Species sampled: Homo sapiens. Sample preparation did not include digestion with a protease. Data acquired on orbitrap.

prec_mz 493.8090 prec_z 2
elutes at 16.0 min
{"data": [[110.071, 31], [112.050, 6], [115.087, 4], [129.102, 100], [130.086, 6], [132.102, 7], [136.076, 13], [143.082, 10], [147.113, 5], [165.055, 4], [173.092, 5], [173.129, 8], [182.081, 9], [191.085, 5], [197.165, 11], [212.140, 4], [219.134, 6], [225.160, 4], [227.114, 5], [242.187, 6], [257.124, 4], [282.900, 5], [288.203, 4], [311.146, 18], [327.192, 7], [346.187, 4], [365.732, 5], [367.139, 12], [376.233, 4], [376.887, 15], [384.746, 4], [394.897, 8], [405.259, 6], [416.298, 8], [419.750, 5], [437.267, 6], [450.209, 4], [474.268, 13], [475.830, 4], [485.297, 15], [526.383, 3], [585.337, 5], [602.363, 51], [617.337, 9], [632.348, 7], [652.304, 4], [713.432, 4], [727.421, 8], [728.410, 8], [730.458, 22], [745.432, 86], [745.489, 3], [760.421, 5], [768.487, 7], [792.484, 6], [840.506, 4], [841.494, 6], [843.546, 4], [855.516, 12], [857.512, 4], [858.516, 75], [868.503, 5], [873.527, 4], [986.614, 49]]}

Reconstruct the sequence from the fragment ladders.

Charge 2+ and m/z 493.8090 put the neutral mass of the precursor at 985.603 Da.

For the y series, read from the C-terminus and start from water plus a proton (19.018):
y1 132.102: +113.084 = L/I
y2 219.134: +87.032 = S
y 617.337: +398.203 = unidentified residues
y 745.432: +128.095 = K
y 858.516: +113.084 = L/I
Gap between the last y ion and the whole peptide (MH+): 128.09 = K

We read the b series from the N-terminus, starting from a proton (1.007):
b2 242.187: +241.180 = a mass that would fit K + L/I
b4 526.383: +284.196 = a mass that would fit K + R
b 768.487: +242.104 = a mass that would fit N + Q
b 855.516: +87.029 = S
The last b ion falls 113.08 short of MH+ minus water, which corresponds to L/I

b 526.383 plus y 617.337 differs from the neutral mass plus two protons by 156.10 = R

So far the sequence reads KLKR[242.104 Da]SL, with masses in place of the unread parts. Leu and Ile weigh the same, so both are written L.

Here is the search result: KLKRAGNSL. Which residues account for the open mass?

AGN accounts for the 242.104 gap (calc. 242.102).
Peptide mass: 985.603 Da (calculated).

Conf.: confident, 99%
Marked peaks:
ion	m/z
y1 +L	132.102
y2 +S	219.134
y6	617.337
y7 +K	745.432
y8 +L	858.516
b2 +KL	242.187
b4 +KR	526.383
b7 +AGN	768.487
b7^2+	384.746
b8 +S	855.516
y7-H2O	727.421
y7-NH3	728.410
y8-H2O	840.506
y8-NH3	841.494
b2-NH3	225.160
b7-NH3^2+	376.233
b8-NH3^2+	419.750
p-NH3^2+	485.297
p	986.614